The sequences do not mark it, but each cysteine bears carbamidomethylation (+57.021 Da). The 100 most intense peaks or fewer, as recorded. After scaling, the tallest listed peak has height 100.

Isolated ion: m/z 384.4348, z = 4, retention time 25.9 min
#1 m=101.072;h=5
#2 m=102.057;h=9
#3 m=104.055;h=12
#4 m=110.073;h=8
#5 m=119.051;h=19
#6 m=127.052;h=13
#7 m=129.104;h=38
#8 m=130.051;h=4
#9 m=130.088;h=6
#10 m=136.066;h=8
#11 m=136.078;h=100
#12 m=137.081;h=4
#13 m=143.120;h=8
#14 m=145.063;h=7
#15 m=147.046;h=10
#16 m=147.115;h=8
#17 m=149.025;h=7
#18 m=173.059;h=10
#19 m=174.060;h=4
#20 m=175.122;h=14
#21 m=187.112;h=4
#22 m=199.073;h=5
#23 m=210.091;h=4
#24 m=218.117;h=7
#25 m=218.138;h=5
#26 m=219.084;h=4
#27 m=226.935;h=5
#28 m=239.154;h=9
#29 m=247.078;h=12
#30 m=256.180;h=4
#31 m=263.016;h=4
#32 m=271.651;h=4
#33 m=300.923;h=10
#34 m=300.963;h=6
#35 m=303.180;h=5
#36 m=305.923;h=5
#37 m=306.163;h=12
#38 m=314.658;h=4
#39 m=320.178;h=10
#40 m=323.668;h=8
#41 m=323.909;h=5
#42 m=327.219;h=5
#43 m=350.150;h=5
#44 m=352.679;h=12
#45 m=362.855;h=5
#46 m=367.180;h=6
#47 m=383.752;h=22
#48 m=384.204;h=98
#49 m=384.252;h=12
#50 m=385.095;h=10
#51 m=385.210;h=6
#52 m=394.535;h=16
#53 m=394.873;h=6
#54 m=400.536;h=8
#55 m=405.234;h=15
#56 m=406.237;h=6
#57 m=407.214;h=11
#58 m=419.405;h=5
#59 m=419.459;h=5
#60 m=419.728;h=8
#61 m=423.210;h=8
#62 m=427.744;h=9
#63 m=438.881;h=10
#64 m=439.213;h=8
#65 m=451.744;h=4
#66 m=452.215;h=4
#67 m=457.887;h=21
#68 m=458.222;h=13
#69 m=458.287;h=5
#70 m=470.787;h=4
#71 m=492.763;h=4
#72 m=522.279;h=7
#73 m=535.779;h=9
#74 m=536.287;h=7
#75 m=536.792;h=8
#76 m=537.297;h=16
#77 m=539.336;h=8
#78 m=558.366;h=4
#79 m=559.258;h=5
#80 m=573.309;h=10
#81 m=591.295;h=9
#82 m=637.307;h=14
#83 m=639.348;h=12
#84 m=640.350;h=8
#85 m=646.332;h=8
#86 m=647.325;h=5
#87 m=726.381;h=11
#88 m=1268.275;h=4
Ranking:
  YGDESEKSPHVMR, 0.99
Modified residues: none
Cleavages seen: 11 of 12
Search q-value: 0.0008
Protein: Adapter protein MecA (mecA, A0A1D2L7U5)
Protein positions: 193-205
Species: Brochothrix thermosphacta
Neutral mass: 1533.710 Da
Peptide ends: one end was not made by the enzyme
Order not shown by the fragments: S5-E6
Marked peaks: imm. E at 102.057, imm. M at 104.055, imm. H at 110.073, imm. Y at 136.078, imm. Y isotope at 137.081, y1 at 175.122, y4++ at 271.651, y2 at 306.163, y5++ at 320.178, y10+++ at 400.536, y3 at 405.234, y3 isotope at 406.237, y7++ at 427.744, y11+++ at 438.881, y11+++ isotope at 439.213, y12+++ at 457.887, y12+++ isotope at 458.222, y9++ at 535.779, y10-H2O++ at 591.295, y5 at 639.348, y5 isotope at 640.350, y6 at 726.381

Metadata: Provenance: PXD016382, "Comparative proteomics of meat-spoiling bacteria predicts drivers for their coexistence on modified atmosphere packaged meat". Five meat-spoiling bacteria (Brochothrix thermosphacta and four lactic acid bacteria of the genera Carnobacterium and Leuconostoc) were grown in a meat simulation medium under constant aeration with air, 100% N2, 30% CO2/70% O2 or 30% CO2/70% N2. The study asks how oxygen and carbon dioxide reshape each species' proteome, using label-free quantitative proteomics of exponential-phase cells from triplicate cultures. Sample details: material: bacterial cells; medium: meat simulation medium; time: exponential growth phase. The digesting enzyme was trypsin. Fragmentation was carried out by HCD, with Q Exactive HF-X as the instrument.